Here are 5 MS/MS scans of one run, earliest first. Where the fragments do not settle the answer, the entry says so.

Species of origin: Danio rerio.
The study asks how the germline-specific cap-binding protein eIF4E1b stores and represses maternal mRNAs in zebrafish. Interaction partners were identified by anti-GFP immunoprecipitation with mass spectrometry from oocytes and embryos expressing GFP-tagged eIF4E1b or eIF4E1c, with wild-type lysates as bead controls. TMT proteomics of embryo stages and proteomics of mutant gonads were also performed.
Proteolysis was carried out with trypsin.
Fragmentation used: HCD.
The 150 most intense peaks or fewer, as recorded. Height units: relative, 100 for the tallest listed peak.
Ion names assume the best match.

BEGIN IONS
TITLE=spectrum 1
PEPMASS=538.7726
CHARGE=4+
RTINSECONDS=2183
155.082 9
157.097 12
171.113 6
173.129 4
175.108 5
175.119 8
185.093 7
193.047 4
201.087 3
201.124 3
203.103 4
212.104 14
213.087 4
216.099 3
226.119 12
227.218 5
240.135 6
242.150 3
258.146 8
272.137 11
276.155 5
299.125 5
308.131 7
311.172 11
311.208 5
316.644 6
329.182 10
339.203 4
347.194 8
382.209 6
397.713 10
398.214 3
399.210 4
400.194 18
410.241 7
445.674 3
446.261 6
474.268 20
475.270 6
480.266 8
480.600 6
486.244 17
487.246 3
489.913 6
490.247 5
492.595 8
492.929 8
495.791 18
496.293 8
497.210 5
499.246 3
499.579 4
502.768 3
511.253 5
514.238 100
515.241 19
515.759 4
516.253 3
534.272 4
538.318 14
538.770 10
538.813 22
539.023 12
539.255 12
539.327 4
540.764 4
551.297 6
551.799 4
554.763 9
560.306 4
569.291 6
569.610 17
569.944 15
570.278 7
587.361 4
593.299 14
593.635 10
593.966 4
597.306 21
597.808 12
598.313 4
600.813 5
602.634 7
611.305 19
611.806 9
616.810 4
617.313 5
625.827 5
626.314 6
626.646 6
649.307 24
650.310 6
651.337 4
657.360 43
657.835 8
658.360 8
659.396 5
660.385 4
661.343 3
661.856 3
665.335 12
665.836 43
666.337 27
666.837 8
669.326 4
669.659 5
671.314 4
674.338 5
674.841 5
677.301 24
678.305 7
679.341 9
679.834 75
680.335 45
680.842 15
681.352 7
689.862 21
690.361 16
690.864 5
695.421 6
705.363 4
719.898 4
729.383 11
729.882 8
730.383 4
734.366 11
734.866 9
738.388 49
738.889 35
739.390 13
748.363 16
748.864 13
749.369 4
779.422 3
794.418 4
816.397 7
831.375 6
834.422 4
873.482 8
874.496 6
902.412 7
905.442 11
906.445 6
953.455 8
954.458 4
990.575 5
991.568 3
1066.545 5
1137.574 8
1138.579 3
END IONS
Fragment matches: no ion series assigned
Peptide: unassigned

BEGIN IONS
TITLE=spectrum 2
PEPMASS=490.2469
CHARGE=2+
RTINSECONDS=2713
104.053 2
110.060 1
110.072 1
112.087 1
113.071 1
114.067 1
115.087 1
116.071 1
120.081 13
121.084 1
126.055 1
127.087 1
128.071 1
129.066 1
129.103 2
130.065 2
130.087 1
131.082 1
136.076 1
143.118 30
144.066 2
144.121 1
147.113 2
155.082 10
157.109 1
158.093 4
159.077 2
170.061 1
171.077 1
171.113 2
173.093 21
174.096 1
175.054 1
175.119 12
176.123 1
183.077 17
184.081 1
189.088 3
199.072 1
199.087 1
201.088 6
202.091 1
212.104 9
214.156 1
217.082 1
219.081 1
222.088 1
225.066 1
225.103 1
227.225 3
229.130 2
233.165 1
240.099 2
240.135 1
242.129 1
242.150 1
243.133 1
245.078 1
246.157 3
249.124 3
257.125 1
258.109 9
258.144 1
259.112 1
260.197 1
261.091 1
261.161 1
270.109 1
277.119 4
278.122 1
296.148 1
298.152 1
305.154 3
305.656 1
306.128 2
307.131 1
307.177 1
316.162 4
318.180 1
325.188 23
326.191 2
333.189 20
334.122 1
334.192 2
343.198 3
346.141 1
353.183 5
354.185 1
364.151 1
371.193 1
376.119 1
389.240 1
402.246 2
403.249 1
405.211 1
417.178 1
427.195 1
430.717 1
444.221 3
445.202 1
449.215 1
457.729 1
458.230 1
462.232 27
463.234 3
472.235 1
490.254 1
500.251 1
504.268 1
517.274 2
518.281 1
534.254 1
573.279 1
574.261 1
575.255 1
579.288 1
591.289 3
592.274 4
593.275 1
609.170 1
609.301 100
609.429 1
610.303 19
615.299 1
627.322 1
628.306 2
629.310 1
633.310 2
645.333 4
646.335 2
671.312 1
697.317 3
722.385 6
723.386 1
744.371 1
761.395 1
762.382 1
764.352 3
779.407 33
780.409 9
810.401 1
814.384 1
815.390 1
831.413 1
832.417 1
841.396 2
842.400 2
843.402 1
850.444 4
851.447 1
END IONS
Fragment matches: y1 +R 175.119; y2 +A 246.157; y3 +S 333.189; y4 +E 462.232; y5 +F 609.301; y5^2 305.154; y6 +I 722.385; y7 +G 779.407; y8 +A 850.444; b2 +EA 201.088; b3 +G 258.109; b4 +I 371.193; y1-H2O 157.109; y1-NH3 158.093; y2-NH3 229.130; y3-NH3 316.162; y4-H2O 444.221; y4-NH3 445.202; y5-H2O 591.289; y5-NH3 592.274; y5-H2O^2 296.148; y7-H2O 761.395; y7-NH3 762.382; b2-H2O 183.077; b3-H2O 240.099; b4-H2O 353.183; b5-H2O 500.251; a2 173.093; a4 343.198; internal-AG 129.066; internal-SA-CO 131.082; internal-GI-CO 143.118; internal-SA 159.077; internal-GI 171.113; internal-ES-CO 189.088; internal-ES-H2O 199.072; internal-ES 217.082; internal-IF-CO 233.165; internal-AGI 242.150; internal-FE-CO 249.124; internal-IF 261.161; internal-FE 277.119; internal-GIF 318.180; internal-FES-H2O 346.141; internal-FES 364.151; imm(R-NH3) 112.087; imm(F) 120.081; imm(F) isotope 121.084; internal-GI-CO isotope 144.121; a2 isotope 174.096; y1 isotope 176.123; b2-H2O isotope 184.081; b2 isotope 202.091; b3 isotope 259.112; internal-FE isotope 278.122; y5^2 isotope 305.656; y3 isotope 334.192; b4-H2O isotope 354.185; y4 isotope 463.234; y5-NH3 isotope 593.275; y5 isotope 610.303; y6 isotope 723.386; y7 isotope 780.409; y8 isotope 851.447
Peptide: EAGIFESAR
Conf.: 0.99
Precursor mass error: +2.2 ppm | Share of listed intensity explained: 76% | Backbone bonds with an ion: 8 of 8 | Protein: Cytochrome c oxidase subunit 6C (cox6c, Q6ZM23)

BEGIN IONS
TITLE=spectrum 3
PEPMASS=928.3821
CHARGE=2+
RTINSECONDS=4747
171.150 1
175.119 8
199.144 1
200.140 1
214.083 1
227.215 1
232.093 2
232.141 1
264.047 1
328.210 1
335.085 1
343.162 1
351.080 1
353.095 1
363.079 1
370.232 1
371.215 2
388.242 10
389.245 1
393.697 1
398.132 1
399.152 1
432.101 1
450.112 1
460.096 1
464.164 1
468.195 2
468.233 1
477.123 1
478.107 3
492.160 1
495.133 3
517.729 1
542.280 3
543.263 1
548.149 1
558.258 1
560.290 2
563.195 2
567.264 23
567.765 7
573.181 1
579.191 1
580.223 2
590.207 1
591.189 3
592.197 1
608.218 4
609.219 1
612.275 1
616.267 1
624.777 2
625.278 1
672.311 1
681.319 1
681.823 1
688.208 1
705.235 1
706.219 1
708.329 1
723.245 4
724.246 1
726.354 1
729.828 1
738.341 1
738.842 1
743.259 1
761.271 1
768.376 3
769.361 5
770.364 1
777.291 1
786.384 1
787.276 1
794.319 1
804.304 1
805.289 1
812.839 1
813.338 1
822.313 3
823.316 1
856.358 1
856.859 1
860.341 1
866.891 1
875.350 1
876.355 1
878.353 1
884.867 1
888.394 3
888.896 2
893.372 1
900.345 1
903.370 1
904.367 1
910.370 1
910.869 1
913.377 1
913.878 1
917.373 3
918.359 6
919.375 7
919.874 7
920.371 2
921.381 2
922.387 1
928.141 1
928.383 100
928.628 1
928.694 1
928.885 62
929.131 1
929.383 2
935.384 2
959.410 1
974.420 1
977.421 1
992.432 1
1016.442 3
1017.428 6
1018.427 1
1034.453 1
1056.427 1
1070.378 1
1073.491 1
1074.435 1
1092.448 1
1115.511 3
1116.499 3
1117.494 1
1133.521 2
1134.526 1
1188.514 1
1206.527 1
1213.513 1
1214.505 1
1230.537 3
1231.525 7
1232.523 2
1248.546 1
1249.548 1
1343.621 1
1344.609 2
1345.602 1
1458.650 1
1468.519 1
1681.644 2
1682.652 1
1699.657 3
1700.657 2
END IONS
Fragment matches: y1 +R 175.119; y3 +GR 388.242; y5 +GD 560.290; y7 +PE 786.384; y8 +C[+45.9877] 935.384; y8^2 468.195; y9 +V 1034.453; y9^2 517.729; y10 +V 1133.521; y10^2 567.264; y11 +D 1248.546; y11^2 624.777; y12^2 +I 681.319; y13^2 +N 738.341; y14^2 +C[+45.9877] 812.839; y15^2 +S 856.358; y16^2 +G 884.867; b3 +SGS 232.093; b5 +C[+45.9877]N 495.133; b6 +I 608.218; b7 +D 723.245; b8 +V 822.313; b9 +V 921.381; b10 +C[+45.9877] 1070.378; b14 1468.519; b16 +GR 1681.644; y3-H2O 370.232; y3-NH3 371.215; y5-H2O 542.280; y5-NH3 543.263; y6-NH3 672.311; y7-H2O 768.376; y7-NH3 769.361; y8-H2O 917.373; y8-NH3 918.359; y9-H2O 1016.442; y9-NH3 1017.428; y10-H2O 1115.511; y10-NH3 1116.499; y10-H2O^2 558.258; y11-H2O 1230.537; y11-NH3 1231.525; y11-NH3^2 616.267; y12-H2O 1343.621; y12-NH3 1344.609; y13-NH3 1458.650; y13-NH3^2 729.828; b3-H2O 214.083; b4-H2O 363.079; b5-H2O 477.123; b5-NH3 478.107; b6-H2O 590.207; b6-NH3 591.189; b7-H2O 705.235; b7-NH3 706.219; b8-H2O 804.304; b8-NH3 805.289; b9-H2O 903.370; a6 580.223; a8 794.319; precursor-H2O^2 919.375; precursor^2 928.383; internal-VV-CO 171.150; internal-VV 199.144; internal-C[+45.9877]N 264.047; internal-NID 343.162; internal-SC[+45.9877]N 351.080; internal-PEGD 399.152; internal-SC[+45.9877]NI 464.164; internal-C[+45.9877]NID 492.160; internal-PEGDGR 612.275; y3 isotope 389.245; y10^2 isotope 567.765; b6-NH3 isotope 592.197; b6 isotope 609.219; y11^2 isotope 625.278; y12^2 isotope 681.823; b7 isotope 724.246; y13^2 isotope 738.842; y7-NH3 isotope 770.364; y14^2 isotope 813.338; b8 isotope 823.316; y15^2 isotope 856.859; precursor-H2O^2 isotope 919.874; precursor-H2O^2 2nd isotope 920.371; b9 isotope 922.387; precursor^2 isotope 928.885; precursor^2 2nd isotope 929.383; y9-NH3 isotope 1018.427; y10-NH3 isotope 1117.494; y10 isotope 1134.526; y11-NH3 isotope 1232.523; y11 isotope 1249.548; y12-NH3 isotope 1345.602; b16 isotope 1682.652
Peptide: SGSC[+45.9877]NIDVVC[+45.9877]PEGDGRR
Conf.: 0.90
Protein: Protease 1 (P15636)

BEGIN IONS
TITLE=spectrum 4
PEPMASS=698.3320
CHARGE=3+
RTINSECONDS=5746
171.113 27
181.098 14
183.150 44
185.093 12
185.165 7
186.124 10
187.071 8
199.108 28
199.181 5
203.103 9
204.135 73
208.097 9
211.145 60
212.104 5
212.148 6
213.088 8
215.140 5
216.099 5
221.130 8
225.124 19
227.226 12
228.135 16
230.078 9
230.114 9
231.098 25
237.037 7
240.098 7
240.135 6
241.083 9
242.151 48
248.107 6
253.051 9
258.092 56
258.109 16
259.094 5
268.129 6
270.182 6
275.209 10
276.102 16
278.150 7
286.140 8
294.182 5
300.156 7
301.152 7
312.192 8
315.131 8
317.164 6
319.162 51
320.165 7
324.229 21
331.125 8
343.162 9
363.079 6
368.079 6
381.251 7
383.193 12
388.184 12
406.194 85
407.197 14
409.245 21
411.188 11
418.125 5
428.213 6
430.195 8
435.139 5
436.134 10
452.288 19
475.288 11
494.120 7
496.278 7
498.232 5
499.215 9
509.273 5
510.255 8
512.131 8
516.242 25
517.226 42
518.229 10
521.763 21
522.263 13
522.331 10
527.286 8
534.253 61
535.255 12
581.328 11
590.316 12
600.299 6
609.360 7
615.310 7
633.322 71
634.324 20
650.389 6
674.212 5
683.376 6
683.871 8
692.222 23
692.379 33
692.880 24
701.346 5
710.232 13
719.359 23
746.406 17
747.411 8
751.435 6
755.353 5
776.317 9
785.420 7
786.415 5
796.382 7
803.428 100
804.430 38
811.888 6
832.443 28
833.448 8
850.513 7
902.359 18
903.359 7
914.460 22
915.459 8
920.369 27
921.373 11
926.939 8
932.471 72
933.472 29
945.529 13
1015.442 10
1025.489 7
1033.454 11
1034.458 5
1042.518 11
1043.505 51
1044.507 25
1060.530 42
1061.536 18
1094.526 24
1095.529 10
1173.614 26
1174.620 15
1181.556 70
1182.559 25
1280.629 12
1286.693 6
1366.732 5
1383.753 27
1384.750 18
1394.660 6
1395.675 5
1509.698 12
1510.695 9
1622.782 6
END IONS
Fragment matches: y2 +GK 204.135; y3 +N[+0.9840] 319.162; y4 +S 406.194; y5 +Q 534.253; y6 +V 633.322; y6^2 317.164; y7 +L 746.406; y8 +G 803.428; y9 +E 932.471; y10 +Q 1060.530; y11 +I 1173.614; y12 +L 1286.693; y13 +P 1383.753; y13^2 692.379; b3 +GSM 276.102; b5 +C[+45.9877]S 512.131; b7 +PT 710.232; b9 +PL 920.369; b10 +I 1033.454; y2-H2O 186.124; y3-H2O 301.152; y4-H2O 388.184; y5-H2O 516.242; y5-NH3 517.226; y6-H2O 615.310; y8-H2O 785.420; y9-H2O 914.460; y10-H2O 1042.518; y10-NH3 1043.505; y10-H2O^2 521.763; y13-NH3 1366.732; y13-H2O^2 683.376; y13-NH3^2 683.871; b3-H2O 258.092; b5-H2O 494.120; b7-H2O 692.222; b9-H2O 902.359; b10-H2O 1015.442; a3 248.107; internal-GL 171.113; internal-PT-H2O 181.098; internal-PL-CO 183.150; internal-SP 185.093; internal-EG 187.071; internal-PT 199.108; internal-PL 211.145; internal-QS 216.099; internal-VQ 228.135; internal-QE-CO 230.114; internal-C[+45.9877]S 237.037; internal-QE-H2O 240.098; internal-IQ 242.151; internal-QE 258.109; internal-SPT-H2O 268.129; internal-GLV 270.182; internal-SPT 286.140; internal-TPL-H2O 294.182; internal-EGL 300.156; internal-TPL 312.192; internal-QEG 315.131; internal-PLI 324.229; internal-QSN[+0.9840] 331.125; internal-SMC[+45.9877] 368.079; internal-SPTP 383.193; internal-PTPL 409.245; internal-IQEG 428.213; internal-VQSN[+0.9840] 430.195; internal-C[+45.9877]SPT 435.139; internal-PLIQ 452.288; internal-PTPLI 522.331; internal-PLIQE 581.328; internal-PTPLIQ 650.389; internal-PL isotope 212.148; b3-H2O isotope 259.094; y3 isotope 320.165; y4 isotope 407.197; y5-NH3 isotope 518.229; y10-H2O^2 isotope 522.263; y5 isotope 535.255; y6 isotope 634.324; y13^2 isotope 692.880; y7 isotope 747.411; y8 isotope 804.430; b9-H2O isotope 903.359; y9-H2O isotope 915.459; b9 isotope 921.373; y9 isotope 933.472; b10 isotope 1034.458; y10-NH3 isotope 1044.507; y10 isotope 1061.536; y11 isotope 1174.620; y13 isotope 1384.750
Peptide: GSMC[+45.9877]SPTPLIQEGLVQSN[+0.9840]GK
Conf.: 0.90
Protein: Eukaryotic translation initiation factor 4 gamma, 3a (eif4g3a, A0A140LGN9)

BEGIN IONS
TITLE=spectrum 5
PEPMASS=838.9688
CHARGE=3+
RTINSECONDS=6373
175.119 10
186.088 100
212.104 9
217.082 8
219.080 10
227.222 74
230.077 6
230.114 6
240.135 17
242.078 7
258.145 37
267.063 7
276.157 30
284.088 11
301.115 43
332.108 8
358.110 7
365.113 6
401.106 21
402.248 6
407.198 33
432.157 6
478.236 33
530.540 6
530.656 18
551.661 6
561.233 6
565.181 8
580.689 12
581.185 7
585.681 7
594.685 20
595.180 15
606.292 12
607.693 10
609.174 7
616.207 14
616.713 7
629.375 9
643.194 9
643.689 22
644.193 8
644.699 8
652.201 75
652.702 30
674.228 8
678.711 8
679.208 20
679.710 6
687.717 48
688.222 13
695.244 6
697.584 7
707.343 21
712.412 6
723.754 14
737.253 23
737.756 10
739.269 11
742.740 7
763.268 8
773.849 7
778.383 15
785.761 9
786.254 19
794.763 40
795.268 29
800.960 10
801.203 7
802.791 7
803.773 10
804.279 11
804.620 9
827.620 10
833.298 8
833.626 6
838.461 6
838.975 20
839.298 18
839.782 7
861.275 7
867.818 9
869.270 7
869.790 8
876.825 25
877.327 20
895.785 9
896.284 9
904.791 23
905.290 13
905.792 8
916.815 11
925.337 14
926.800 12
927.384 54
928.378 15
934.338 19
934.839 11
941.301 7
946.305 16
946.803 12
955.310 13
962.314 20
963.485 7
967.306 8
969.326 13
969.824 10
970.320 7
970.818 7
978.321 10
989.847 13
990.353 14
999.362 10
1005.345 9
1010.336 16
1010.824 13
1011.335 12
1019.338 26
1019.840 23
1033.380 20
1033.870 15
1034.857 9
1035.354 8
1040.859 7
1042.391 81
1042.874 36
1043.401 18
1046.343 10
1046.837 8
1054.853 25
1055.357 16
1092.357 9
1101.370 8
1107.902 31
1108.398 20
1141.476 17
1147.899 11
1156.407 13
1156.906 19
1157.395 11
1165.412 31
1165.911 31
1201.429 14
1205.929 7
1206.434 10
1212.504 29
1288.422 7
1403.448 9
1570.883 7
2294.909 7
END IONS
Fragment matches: y2 +EK 276.157; y3 +M 407.198; y4 +A 478.236; y5 +Q 606.292; y6 +T 707.343; y7 +A 778.383; y8 +C[+45.9877] 927.384; y10 +VD 1141.476; y11 +A 1212.504; y16^2 934.338; y19^2 +MSE 1107.902; y20^2 +D 1165.412; y21^3 +A 800.960; b2 +NA 186.088; b3 +D 301.115; b4 +M 432.157; b7 +SED[+37.9469] 801.203; y2-H2O 258.145; y16-H2O^2 925.337; y17-H2O^2 989.847; y18-H2O^2 1033.380; y20-H2O^2 1156.407; b3-NH3 284.088; precursor-NH3^3 833.298; precursor^3 838.975; precursor-NH3^3 isotope 833.626; y16^2 isotope 934.839; y17-H2O^2 isotope 990.353; y19^2 isotope 1108.398; y20-H2O^2 isotope 1156.906; y20^2 isotope 1165.911
Peptide: NADMSEDMQQDAVDC[Methylthio]ATQAMEK with a calcium ion in place of two protons (+37.947 Da) (unlocalised)
Conf.: 0.40